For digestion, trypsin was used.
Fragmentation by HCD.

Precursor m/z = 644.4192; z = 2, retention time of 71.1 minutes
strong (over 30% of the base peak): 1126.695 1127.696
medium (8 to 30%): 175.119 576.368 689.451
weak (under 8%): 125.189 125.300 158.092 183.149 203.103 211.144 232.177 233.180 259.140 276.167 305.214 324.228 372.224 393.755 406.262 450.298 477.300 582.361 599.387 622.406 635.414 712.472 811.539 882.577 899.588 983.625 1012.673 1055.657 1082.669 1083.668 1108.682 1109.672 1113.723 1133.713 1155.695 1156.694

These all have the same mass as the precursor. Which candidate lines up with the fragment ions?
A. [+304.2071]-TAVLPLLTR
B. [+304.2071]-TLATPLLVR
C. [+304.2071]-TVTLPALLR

The answer is A. Matching b and y ions: 13 for A, 4 for B and 4 for C.

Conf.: 0.99
Fragment assignments: y1-17 (158.092) | y1 (175.119) | y2-17 (259.140) | y2 (276.167) | intact tag (305.214) | internal-LPL (324.228) | y3-17 (372.224) | b1 (406.262) | b2 (477.300) | b3 (576.368) | y5-17 (582.361) | y5 (599.387) | parent-18^2+ (635.414) | b4 (689.451) | y6 (712.472) | y7 (811.539) | y8 (882.577) | b6 (899.588) | b7 (1012.673) | b8 (1113.723)